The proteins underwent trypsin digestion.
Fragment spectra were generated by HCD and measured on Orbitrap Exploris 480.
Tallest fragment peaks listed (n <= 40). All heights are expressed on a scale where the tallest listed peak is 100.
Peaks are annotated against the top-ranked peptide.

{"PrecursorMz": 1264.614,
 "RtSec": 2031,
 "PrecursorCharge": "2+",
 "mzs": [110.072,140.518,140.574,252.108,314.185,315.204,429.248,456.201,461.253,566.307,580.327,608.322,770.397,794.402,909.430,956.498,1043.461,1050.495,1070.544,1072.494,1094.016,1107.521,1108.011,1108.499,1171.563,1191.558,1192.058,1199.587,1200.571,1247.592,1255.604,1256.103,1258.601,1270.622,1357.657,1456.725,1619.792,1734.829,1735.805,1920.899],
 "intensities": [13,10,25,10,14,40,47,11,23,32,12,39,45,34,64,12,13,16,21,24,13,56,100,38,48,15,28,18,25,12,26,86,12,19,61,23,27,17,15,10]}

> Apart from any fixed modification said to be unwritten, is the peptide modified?
No modification to report.

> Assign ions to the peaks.
315.204 y3
429.248 y4
566.307 y5
770.397 y7
956.498 y9
1070.544 y10
1199.587 y11
1270.622 y12
1357.657 y13
1456.725 y14
1619.792 y15
1734.829 y16
1920.899 y17
1200.571 y21^2
314.185 b3
461.253 b4
608.322 b5
794.402 b6
909.430 b7
1072.494 b8
1171.563 b9
1258.601 b10
1050.495 b18^2
1107.521 b19^2
1191.558 b21^2
1192.058 y21-17^2
580.327 a5
1255.604 p-18^2
1256.103 p-17^2
252.108 internal HN
456.201 internal GFHN
110.072 imm. H

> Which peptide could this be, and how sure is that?
KGQFFWDYVSAENSVGFHNPAK
How sure: secure, 99%
Other possibilities: -

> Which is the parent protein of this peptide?
Cytochrome c nitrite reductase subunit NrfA (nrfA, Q72EF3, Nitratidesulfovibrio vulgaris), residues 417 to 438.

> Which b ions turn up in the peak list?
b3, b4, b5, b6, b7, b8, b9, b10, b18, b19 and b21.